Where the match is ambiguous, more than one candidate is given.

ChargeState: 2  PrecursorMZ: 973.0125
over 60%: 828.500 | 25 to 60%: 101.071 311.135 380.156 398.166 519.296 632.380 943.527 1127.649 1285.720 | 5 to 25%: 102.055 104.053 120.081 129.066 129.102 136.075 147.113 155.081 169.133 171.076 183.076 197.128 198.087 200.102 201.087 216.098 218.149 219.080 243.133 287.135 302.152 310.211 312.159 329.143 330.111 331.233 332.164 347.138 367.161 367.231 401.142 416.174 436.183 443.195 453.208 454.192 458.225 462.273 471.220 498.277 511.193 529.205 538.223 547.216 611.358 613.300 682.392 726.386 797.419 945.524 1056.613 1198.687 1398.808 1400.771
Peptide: EAQSMISAAIDPVIGMLAK
How sure: 99%
Mods: none
Formula: C84H145N21O27S2
Monoisotopic mass: 1944.0060 Da
Matched intensity: 73%
Bond coverage: 16 of 18
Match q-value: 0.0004
From protein: Splicing factor SRp54 (Srp54, O61646)
Protein's organism: Drosophila melanogaster
Residues whose order the peaks leave open: E1-A2, P12-V13
Ions assigned: [(147.11, "y1"), (218.15, "y2"), (331.23, "y3"), (462.27, "y4"), (519.30, "y5"), (632.38, "y6"), (828.50, "y8"), (943.53, "y9"), (1056.61, "y10"), (1127.65, "y11"), (1198.69, "y12"), (1285.72, "y13"), (1398.81, "y14"), (201.09, "b2"), (329.14, "b3"), (416.17, "b4"), (547.22, "b5"), (129.10, "y1-H2O"), (183.08, "b2-H2O"), (311.14, "b3-H2O"), (398.17, "b4-H2O"), (529.21, "b5-H2O"), (102.06, "a1"), (169.13, "int. PV-CO"), (197.13, "int. PV"), (198.09, "int. QS-H2O"), (200.10, "int. AQ"), (216.10, "int. QS"), (219.08, "int. SM"), (287.14, "int. AQS"), (302.15, "int. IGM"), (310.21, "int. PVI"), (332.16, "int. SMI"), (347.14, "int. QSM"), (367.23, "int. PVIG"), (498.28, "int. PVIGM"), (611.36, "int. PVIGML"), (101.07, "Q immonium"), (104.05, "M immonium")]

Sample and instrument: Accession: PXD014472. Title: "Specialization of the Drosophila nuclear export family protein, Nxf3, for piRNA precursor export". Organism(s): Drosophila melanogaster. Conditions of this sample: strain: w1118; material: ovary; genotype: wild type (control); time: 3-5 days old; treatment: Nxf3 immunoprecipitation; extract: anti-Nxf3 immunoprecipitate, on-bead trypsin digest. Proteins were cut into peptides with trypsin. These are HCD spectra acquired on Q Exactive HF.